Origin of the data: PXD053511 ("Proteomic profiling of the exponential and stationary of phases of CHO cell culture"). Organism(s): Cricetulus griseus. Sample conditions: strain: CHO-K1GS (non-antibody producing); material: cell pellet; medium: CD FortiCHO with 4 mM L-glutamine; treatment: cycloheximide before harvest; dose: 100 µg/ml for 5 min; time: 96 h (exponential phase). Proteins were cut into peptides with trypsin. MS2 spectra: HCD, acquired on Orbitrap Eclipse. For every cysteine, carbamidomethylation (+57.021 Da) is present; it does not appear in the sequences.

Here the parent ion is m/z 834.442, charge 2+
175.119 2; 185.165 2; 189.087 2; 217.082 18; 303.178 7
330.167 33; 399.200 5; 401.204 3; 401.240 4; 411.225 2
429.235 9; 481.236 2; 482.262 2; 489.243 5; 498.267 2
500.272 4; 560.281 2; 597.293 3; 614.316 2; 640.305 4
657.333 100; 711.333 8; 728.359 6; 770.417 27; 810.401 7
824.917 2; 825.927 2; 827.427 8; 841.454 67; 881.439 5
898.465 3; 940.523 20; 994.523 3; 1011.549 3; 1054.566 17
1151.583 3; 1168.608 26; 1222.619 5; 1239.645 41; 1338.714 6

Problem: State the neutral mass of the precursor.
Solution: Mass (neutral) 1666.869 Da, computed as (m/z − 1.00728) × 2.

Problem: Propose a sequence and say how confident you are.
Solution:
* SELVANNVALPAGEQR (confident)

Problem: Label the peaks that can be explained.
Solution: 175.119 is y1+; 189.087 is a2+; 217.082 is b2+; 303.178 is y2+; 330.167 is b3+; 399.200 is int VANN; 401.240 is a4+; 411.225 is b4-H2O+; 429.235 is b4+; 482.262 is b5-H2O+; 489.243 is y4+; 500.272 is b5+; 560.281 is y5+; 597.293 is b6-NH3+; 614.316 is b6+; 640.305 is y6-NH3+; 657.333 is y6+; 711.333 is b7-NH3+; 728.359 is b7+; 770.417 is y7+; 810.401 is b8-NH3+; 825.927 is parent-NH3++; 827.427 is b8+; 841.454 is y8+; 881.439 is b9-NH3+; 898.465 is b9+; 940.523 is y9+; 994.523 is b10-NH3+; 1011.549 is b10+; 1054.566 is y10+; 1151.583 is y11-NH3+; 1168.608 is y11+; 1222.619 is y12-NH3+; 1239.645 is y12+; 1338.714 is y13+

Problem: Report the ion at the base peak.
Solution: Peak at m/z 657.333, assigned y6+: the last 6 residues (PAGEQR), charge 1+.

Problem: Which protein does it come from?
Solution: Lamina-associated polypeptide 2, isoforms beta/delta/epsilon/gamma (H671_1g3499, A0A061ILB0), residues 18 to 33; the same sequence is also encoded elsewhere (other genes: 1).

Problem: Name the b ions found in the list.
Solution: b2, b3, b4, b5, b6, b7, b8, b9 and b10.

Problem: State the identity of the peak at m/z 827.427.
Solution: Peak at m/z 827.427, assigned b8+: the first 8 residues (SELVANNV), charge 1+.